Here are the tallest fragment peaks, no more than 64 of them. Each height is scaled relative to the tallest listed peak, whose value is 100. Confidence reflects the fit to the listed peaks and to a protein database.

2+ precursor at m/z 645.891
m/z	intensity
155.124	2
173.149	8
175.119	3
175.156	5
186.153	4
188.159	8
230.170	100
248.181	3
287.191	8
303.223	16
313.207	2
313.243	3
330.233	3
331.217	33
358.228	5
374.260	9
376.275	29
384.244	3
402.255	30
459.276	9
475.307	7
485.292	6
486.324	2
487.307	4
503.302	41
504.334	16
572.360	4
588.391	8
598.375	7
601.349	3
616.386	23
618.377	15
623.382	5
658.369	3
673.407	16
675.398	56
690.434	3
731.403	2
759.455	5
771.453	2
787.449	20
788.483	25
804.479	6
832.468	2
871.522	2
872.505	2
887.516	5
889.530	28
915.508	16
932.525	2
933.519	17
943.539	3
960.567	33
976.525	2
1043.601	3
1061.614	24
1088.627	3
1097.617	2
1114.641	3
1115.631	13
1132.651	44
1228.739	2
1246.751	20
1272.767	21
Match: [+229.1629]-TATLGNQK[+229.1629]
Match probability: 99%
Bond coverage: 7 of 7
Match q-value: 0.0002
Observed mass: 1289.767 Da
Residues the ladder does not order: none
Explained peaks:
376.275: y1
504.334: y2
618.377: y3
675.398: y4
788.483: y5
889.530: y6
960.567: y7
331.217: b1
402.255: b2
503.302: b3
616.386: b4
673.407: b5
787.449: b6
915.508: b7
486.324: y2-H2O
487.307: y2-NH3
601.349: y3-NH3
658.369: y4-NH3
771.453: y5-NH3
871.522: y6-H2O
872.505: y6-NH3
943.539: y7-NH3
384.244: b2-H2O
485.292: b3-H2O
598.375: b4-H2O
303.223: a1
374.260: a2
475.307: a3
588.391: a4
759.455: a6
887.516: a7
230.170: tag ion

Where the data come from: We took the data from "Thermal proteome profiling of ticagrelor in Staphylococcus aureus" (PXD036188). The sample originates from Staphylococcus aureus. Cells or lysate treated with ticagrelor doses, heated across a temperature range; soluble protein collected, processed by modified SP3, trypsin-digested, TMT-labelled, analysed by shotgun LC-MS/MS on a Q Exactive Orbitrap. Experimental condition: tmt mix: ticagrelor doses and temperatures (2D thermal proteome profiling). The digesting enzyme was trypsin. Run on Q Exactive.